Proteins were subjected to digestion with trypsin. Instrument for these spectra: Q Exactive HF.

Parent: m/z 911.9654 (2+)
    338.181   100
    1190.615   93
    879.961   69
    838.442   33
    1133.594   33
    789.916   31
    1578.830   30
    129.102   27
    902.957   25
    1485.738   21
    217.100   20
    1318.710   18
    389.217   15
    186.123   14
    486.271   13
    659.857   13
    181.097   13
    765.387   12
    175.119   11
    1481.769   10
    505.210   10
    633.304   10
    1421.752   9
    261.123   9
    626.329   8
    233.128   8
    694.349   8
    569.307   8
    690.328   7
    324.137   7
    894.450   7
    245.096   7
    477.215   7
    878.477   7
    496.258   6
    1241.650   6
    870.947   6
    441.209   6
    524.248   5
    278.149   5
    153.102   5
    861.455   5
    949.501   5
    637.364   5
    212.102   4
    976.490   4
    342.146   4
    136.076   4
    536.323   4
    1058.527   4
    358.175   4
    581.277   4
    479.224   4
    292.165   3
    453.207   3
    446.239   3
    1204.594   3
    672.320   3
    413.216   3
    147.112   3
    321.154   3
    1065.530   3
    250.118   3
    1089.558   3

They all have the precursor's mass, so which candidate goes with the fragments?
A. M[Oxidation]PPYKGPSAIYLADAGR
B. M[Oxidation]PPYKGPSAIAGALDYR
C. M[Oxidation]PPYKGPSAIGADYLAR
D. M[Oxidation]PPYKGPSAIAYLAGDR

B. The counts of b and y ions that match are 18 for A, 22 for B, 18 for C and 19 for D.

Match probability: 99%
Labelled peaks:
immonium Y	136.076
y1	175.119
b2-CH4SO	181.097
int. KG	186.123
a2	217.100
int. PY-CO	233.128
b2	245.096
int. PY	261.123
b3-CH4SO	278.149
int. YK	292.165
y2-NH3	321.154
b3-H2O	324.137
y2	338.181
b3	342.146
int. PPY	358.175
int. PYK	389.217
b4-CH4SO	441.209
int. PYKG	446.239
y3	453.207
a4	477.215
int. PPYK	486.271
b4	505.210
b5-CH4SO	569.307
b6-CH4SO	626.329
b5	633.304
y13^2+	659.857
b6-H2O	672.320
b6	690.328
y6	694.349
y7	765.387
y15^2+	789.916
y16^2+	838.442
y8	878.477
p-CH4SO^2+	879.961
p-H2O^2+	902.957
y9	949.501
b10	1058.527
y11	1133.594
y12	1190.615
y13	1318.710
y14	1481.769
b15	1485.738
y15	1578.830